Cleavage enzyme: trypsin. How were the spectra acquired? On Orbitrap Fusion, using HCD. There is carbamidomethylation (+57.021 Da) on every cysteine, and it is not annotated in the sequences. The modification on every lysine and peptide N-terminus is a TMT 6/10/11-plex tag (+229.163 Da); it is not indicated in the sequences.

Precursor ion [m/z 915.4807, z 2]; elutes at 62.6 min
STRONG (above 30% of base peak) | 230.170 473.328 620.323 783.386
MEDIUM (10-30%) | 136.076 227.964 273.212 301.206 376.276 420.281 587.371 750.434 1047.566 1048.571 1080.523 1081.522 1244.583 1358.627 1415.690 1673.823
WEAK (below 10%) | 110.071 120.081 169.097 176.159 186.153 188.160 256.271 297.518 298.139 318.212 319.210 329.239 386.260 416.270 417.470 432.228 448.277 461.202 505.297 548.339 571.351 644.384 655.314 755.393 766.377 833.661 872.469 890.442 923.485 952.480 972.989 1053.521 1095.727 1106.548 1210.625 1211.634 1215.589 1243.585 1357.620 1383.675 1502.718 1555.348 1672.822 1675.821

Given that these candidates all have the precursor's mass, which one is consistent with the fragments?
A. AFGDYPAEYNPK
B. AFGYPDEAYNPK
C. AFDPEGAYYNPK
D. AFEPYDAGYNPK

A, peptide AFGDYPAEYNPK. Matched b and y ions by option: 14 for A, 10 for B, 9 for C and 10 for D.

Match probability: 0.99
Peak labels: imm. F (120.081) | imm. Y (136.076) | internal PA (169.097) | cleaved tag (230.170) | a1+ (273.212) | internal PAE (298.139) | b1+ (301.206) | y1+ (376.276) | a2+ (420.281) | b2+ (448.277) | internal YPAE (461.202) | y2+ (473.328) | b3+ (505.297) | y3+ (587.371) | b4+ (620.323) | y4+ (750.434) | a5+ (755.393) | b5+ (783.386) | y7+ (1047.566) | y7+ isotope (1048.571) | b8+ (1080.523) | b8+ isotope (1081.522) | y8+ (1210.625) | y8+ isotope (1211.634) | a9+ (1215.589) | b9+ (1243.585) | b9+ isotope (1244.583) | b10+ (1357.620)